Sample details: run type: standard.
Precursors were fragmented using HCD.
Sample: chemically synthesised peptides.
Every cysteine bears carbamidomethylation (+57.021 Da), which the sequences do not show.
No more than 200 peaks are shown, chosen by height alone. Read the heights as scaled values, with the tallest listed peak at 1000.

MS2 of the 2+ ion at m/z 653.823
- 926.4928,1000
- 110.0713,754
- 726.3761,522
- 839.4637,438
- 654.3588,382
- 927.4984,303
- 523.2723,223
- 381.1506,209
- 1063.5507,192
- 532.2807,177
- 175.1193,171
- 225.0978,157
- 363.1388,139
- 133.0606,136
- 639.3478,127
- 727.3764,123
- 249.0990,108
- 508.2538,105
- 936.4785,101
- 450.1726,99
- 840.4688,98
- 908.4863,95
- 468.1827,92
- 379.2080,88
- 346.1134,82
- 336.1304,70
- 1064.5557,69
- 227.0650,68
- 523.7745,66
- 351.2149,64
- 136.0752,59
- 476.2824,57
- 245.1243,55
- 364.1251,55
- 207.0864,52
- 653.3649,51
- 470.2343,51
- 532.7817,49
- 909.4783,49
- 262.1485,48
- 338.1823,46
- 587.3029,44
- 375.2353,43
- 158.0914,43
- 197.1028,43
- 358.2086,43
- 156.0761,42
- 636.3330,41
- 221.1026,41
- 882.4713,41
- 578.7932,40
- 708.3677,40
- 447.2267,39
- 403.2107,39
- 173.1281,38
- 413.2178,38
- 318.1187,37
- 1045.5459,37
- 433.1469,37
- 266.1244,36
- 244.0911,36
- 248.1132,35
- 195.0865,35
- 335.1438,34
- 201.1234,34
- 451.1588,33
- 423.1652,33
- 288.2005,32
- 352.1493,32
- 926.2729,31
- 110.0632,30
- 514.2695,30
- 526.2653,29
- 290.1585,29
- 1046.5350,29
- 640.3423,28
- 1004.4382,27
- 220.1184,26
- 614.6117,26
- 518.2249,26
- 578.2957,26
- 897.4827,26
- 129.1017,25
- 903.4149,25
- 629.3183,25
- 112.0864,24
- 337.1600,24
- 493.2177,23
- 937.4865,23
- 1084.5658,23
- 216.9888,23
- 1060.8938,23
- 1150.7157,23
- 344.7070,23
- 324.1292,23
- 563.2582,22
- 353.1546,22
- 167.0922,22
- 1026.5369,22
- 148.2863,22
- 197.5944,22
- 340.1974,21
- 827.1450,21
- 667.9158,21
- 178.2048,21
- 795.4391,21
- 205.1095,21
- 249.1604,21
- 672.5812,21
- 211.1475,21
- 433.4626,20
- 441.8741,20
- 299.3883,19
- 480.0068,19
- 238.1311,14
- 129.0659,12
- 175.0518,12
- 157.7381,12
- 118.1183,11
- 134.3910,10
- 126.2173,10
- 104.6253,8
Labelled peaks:
y1 +R 175.12
y2 +S 262.15
y3 +L 375.24
y4 +T 476.28
y5 +Y 639.35
y6 +S 726.38
y7 +I 839.46
y8 +S 926.49
y9 +H 1063.55
y9^2+ 532.28
b2 +DQ 244.09
b3 +H 381.15
b4 +S 468.18
y1-NH3 158.09
y2-NH3 245.12
y3-NH3 358.21
y6-H2O 708.37
y8-H2O 908.49
y8-NH3 909.48
y9-H2O 1045.55
y9-NH3 1046.54
y9-H2O^2+ 523.27
y10-H2O^2+ 587.30
b2-NH3 227.07
b3-H2O 363.14
b3-NH3 364.13
b4-H2O 450.17
b4-NH3 451.16
b5-H2O 563.26
int(SI-CO) 173.13
int(HS-CO) 197.10
int(SI) 201.12
int(HS-H2O) 207.09
int(HS) 225.10
int(QH-CO) 238.13
int(QH) 266.12
int(QHS-H2O) 335.14
int(HSI) 338.18
int(SYT) 352.15
int(QHS) 353.15
Imm-H 110.07
Imm-R-NH3 112.09
Imm-Y 136.08
y9-H2O^2+ M+1 523.77
y9^2+ M+1 532.78
y6 M+1 727.38
y7 M+1 840.47
y8 M+1 927.50
y9 M+1 1064.56
ID: DQHSISYTLSR [0.99]
Chemical formula: C55H87N17O20; Theoretical neutral mass: 1305.6313 Da; Share of listed intensity explained: 69%; Measured neutral mass: 1305.631 Da